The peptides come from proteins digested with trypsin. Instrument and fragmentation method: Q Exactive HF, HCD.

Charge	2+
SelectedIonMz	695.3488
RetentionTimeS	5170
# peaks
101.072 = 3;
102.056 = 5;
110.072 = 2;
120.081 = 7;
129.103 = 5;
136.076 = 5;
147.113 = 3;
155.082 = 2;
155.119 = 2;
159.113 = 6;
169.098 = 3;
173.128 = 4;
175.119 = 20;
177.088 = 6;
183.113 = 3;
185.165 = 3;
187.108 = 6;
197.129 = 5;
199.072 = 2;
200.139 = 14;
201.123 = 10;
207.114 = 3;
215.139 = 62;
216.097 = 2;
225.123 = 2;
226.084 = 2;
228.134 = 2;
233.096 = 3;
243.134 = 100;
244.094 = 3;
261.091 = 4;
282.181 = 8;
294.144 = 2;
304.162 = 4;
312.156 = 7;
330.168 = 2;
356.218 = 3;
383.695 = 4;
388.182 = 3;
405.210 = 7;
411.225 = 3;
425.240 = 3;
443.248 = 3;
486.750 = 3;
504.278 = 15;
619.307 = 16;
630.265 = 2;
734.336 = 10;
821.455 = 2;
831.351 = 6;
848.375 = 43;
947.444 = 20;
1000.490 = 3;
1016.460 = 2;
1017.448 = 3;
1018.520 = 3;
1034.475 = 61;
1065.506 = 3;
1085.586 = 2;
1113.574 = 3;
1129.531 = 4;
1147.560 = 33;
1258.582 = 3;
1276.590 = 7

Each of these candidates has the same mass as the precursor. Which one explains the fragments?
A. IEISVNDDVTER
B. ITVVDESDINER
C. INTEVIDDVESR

Option: A; peptide: IEISVNDDVTER. A count of matched b and y ions gives 13 for A, 4 for B and 3 for C.

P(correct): 99%
Ion assignments: 243.13 b2 | 215.14 a2 | 1034.48 y9 | 848.38 y7 | 1147.56 y10 | 175.12 y1 | 947.44 y8 | 619.31 y5 | 504.28 y4 | 201.12 int(IS) | 734.34 y6 | 312.16 int(EIS-18) | 405.21 y3 | 187.11 int(SV) | 159.11 int(SV-28) | 831.35 y7-17 | 102.06 immonium E | 173.13 int(IS-28) | 304.16 y2 | 183.11 int(IS-18) | 356.22 b3 | 1258.58 y11-18 | 1017.45 y9-17 | 425.24 b4-18 | 169.10 int(SV-18) | 443.25 b4 | 388.18 y3-17 | 225.12 b2-18 | 330.17 int(EIS) | 1016.46 y9-18